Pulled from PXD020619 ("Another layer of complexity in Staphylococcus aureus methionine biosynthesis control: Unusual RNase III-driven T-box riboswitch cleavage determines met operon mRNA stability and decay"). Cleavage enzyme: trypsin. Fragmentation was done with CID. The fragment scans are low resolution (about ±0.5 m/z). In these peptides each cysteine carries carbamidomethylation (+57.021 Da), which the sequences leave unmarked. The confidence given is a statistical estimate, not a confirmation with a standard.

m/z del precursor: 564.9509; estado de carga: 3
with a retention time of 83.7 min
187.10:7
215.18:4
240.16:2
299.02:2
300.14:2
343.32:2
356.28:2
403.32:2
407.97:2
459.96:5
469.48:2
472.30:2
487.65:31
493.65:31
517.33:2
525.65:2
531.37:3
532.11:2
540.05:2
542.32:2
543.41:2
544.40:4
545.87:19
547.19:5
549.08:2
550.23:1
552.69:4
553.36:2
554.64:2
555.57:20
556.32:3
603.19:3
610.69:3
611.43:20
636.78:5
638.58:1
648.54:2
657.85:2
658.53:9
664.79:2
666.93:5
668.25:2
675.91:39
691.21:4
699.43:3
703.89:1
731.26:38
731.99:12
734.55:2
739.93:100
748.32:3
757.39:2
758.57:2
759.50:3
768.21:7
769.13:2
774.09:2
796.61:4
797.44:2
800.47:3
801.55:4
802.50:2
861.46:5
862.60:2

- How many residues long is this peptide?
  It contains 15 residues.

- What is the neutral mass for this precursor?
  Evaluating 3 × (m/z − 1.00728) gives 1691.831 Da.

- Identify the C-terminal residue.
  Arginine, i.e. R.

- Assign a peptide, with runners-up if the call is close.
  TLQEMGDIAHQLGNR[+10.0083]
ID confidence: very strong
Runners-up: nothing close

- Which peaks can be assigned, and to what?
  187.10 -> a2+, 215.18 -> b2+, 459.96 -> y8++, 472.30 -> b4+, 493.65 -> y13+++, 545.87 -> y10++, 603.19 -> b5+, 611.43 -> y11++, 675.91 -> y12++, 739.93 -> y13++, 796.61 -> y14++

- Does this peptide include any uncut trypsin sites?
  None present.